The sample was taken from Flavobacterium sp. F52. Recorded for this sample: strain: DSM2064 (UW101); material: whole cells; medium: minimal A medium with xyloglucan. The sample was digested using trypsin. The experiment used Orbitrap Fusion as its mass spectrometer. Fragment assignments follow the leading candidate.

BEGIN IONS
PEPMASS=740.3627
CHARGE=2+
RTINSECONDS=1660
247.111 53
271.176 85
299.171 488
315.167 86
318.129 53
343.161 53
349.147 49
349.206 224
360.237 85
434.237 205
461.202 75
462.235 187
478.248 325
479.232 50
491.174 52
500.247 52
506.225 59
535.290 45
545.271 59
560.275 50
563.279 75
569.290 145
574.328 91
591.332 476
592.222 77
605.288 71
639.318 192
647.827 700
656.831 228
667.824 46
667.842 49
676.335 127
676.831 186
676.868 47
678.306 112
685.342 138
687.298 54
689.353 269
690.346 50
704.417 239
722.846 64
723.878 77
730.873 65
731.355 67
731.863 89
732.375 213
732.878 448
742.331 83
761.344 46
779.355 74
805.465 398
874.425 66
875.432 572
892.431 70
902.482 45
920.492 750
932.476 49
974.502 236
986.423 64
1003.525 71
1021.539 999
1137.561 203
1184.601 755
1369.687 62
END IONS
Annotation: [(360.237, "y3+"), (574.328, "y5+"), (689.353, "y6+"), (875.432, "y7+"), (974.502, "y8+"), (1137.561, "y9+"), (569.290, "y9++"), (343.161, "b4+"), (506.225, "b5+"), (605.288, "b6+"), (560.275, "y9-H2O++"), (315.167, "a4+"), (731.355, "prec-H2O++"), (731.863, "prec-H2O++ isotope")]
Peptide: GEGVYVWDVDGKR
Posterior probability: 0.99
Modifications: none
Chemical formula: C66H98N18O21
Calculated mass: 1478.7154 Da
Observed mass: 1478.711 Da
Residues the ladder does not order: G1-V4, V9-D10, G11-R13